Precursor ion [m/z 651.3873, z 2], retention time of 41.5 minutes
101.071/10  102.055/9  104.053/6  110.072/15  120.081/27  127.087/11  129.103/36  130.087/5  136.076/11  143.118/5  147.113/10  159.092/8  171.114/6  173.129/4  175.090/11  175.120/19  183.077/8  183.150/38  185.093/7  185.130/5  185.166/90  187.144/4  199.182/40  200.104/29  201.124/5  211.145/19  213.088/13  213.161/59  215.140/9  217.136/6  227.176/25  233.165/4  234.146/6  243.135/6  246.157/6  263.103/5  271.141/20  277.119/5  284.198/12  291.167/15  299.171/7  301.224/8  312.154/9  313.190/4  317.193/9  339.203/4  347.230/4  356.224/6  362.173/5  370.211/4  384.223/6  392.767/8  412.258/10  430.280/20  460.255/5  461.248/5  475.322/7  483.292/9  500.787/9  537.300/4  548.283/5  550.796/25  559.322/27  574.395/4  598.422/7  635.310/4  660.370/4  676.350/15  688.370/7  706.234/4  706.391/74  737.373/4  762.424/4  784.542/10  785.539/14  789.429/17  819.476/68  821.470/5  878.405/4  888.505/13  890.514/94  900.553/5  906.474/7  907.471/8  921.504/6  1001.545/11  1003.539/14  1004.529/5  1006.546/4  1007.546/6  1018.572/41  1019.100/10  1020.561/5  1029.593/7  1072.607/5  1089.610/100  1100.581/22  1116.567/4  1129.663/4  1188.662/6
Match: LVAQALFELAAR, probability 99%
Mods: none | Chemical formula: C60H100N16O16 | Monoisotopic mass: 1300.7503 Da | Error: +7.5 ppm | Matched intensity: 56% | Bond coverage: 10 of 11 | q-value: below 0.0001 | Observed mass: 1300.760 Da | Order taken from the database: L1-V2
Peak labels: 101.071 [imm Q] | 102.055 [imm E] | 120.081 [imm F] | 143.118 [int(VA-CO)] | 171.114 [int(VA)] | 175.120 [y1] | 185.130 [int(AL)] | 185.166 [a2] | 200.104 [int(AQ)] | 213.161 [b2] | 215.140 [int(EL-CO)] | 243.135 [int(EL)] | 246.157 [y2] | 271.141 [int(AQA)] | 277.119 [int(FE)] | 284.198 [b3] | 299.171 [int(VAQ)] | 313.190 [int(QAL)] | 317.193 [y3] | 370.211 [int(VAQA)] | 384.223 [int(AQAL)] | 412.258 [b4] | 430.280 [y4] | 460.255 [int(QALF)] | 483.292 [b5] | 500.787 [y9-H2O^2] | 559.322 [y5] | 706.391 [y6] | 819.476 [y7] | 890.514 [y8] | 1001.545 [y9-NH3] | 1018.572 [y9] | 1089.610 [y10]

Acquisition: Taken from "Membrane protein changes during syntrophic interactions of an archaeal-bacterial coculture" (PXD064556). Organisms in this study: Nitratidesulfovibrio vulgaris str. Hildenborough and Methanococcus maripaludis S2. Sample conditions: material: whole cells; medium: CCMA medium, anaerobic, 37 °C; time: stationary phase. Peptides were generated by digestion with trypsin. Tandem mass spectra were obtained on Orbitrap Exploris 480 by means of HCD fragmentation.